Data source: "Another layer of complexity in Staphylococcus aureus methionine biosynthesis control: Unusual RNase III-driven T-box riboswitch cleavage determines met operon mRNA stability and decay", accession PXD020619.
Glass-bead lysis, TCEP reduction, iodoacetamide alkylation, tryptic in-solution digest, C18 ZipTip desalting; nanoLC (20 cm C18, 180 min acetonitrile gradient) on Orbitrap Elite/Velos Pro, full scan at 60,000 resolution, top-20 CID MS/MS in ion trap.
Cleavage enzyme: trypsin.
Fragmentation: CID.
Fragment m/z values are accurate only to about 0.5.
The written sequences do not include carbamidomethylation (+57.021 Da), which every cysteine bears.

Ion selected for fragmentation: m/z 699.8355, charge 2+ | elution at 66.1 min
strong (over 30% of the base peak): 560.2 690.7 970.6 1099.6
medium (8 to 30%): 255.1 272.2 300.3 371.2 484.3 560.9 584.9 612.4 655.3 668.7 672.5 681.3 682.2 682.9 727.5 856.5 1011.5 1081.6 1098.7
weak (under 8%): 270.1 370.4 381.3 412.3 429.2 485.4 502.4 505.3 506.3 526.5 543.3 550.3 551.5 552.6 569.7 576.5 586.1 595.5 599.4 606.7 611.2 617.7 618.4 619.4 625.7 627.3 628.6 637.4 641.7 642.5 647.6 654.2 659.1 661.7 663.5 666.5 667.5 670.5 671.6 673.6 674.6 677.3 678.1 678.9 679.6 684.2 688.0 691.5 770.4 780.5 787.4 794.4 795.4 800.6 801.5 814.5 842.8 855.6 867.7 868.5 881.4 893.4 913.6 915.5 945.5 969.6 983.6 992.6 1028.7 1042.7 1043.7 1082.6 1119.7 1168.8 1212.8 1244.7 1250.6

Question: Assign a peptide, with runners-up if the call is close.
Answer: WIENEDQITDK(+8) (firm)

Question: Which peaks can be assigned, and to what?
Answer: 1099.6 (y9); 690.7 (p-H2O++); 970.6 (y8); 272.2 (a2); 727.5 (y6); 371.2 (y3); 1081.6 (y9-H2O); 1011.5 (b8-NH3); 672.5 (b5); 655.3 (b5-NH3); 300.3 (b2); 612.4 (y5); 484.3 (y4); 856.5 (y7); 1212.8 (y10); 1028.7 (b8); 770.4 (b6-NH3); 787.4 (b6); 543.3 (b4); 915.5 (b7); 1244.7 (b10); 485.4 (y4 13C)